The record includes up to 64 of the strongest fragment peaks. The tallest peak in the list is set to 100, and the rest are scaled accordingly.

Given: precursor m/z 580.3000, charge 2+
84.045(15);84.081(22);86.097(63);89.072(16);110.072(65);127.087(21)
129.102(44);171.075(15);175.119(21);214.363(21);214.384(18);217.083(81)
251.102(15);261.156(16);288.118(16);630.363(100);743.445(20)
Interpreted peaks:
  84.045 immonium E-H2O
  86.097 immonium L/I
  175.119 y1+
  217.083 b2+
  288.118 b3+
  630.363 y6+
  743.445 y7+
Peptide: TDAELPTGLSR (confidence 99%)
Modified residues: none
Elemental formula: C48H82N14O19
Calculated monoisotopic mass: 1158.5881 Da
Mass error: -2.3 ppm
Intensity explained: 56%
Bond coverage: 5 of 10
Neutral mass: 1158.585 Da
Residues the ladder does not order: T1-D2, P6-S10

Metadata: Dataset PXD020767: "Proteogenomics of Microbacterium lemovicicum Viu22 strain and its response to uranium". Source organism: Microbacterium sp. LEw-1055. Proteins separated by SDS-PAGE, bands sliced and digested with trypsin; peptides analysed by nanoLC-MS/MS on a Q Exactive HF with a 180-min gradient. Recorded for this sample: strain: Viu22. Enzyme: trypsin. MS used: Q Exactive HF.